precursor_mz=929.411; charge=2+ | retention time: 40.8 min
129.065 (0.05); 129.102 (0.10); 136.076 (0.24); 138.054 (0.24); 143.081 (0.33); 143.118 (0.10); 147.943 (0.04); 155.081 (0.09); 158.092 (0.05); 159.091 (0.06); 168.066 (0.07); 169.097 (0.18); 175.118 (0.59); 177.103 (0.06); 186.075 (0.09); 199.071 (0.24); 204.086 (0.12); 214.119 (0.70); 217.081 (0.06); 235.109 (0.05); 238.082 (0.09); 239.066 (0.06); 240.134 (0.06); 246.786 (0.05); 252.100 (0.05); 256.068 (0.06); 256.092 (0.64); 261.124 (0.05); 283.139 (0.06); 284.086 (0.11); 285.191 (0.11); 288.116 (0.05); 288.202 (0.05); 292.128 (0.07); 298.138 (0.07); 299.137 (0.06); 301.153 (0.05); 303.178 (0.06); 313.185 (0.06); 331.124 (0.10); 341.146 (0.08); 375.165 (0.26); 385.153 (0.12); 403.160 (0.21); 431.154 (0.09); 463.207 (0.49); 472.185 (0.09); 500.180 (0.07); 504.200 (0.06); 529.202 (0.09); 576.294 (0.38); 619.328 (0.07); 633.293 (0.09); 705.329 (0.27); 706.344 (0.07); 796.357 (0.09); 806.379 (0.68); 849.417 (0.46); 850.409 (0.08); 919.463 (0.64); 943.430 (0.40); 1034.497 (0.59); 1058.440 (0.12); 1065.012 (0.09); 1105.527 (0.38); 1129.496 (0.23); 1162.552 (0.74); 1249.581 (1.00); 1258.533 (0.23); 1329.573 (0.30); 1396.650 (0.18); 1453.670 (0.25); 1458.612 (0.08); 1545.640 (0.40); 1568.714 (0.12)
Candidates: {"AAAVSEAEADFYEQNSR": "fairly high, 90%"}
PTMs: none; Elemental formula: C78H116N22O31; Protein's organism: Homo sapiens; Precursor neutral mass: 1856.807 Da; Residues whose order the peaks leave open: E13-S16
Peak identities:
  136.076 Imm-Y
  143.081 b2
  158.092 y1-NH3
  175.118 y1
  214.119 b3
  285.191 a4
  288.116 internal SEA
  313.185 b4
  633.293 y5
  796.357 y6
  943.430 y7
  1058.440 y8
  1129.496 y9
  1258.533 y10
  1329.573 y11
  1458.612 y12
  1545.640 y13

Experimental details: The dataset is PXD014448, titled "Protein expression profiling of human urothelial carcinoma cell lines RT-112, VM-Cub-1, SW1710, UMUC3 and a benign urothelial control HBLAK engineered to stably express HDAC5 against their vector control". Sample species: Homo sapiens. Experimental condition: strain: RT-112; material: cultured cells; genotype: HDAC5 overexpression (lentiviral); health: urothelial carcinoma; medium: DMEM GlutaMAX with 10% fetal calf serum. enzyme=trypsin. Instrument used: Q Exactive. Fragmentation used: HCD.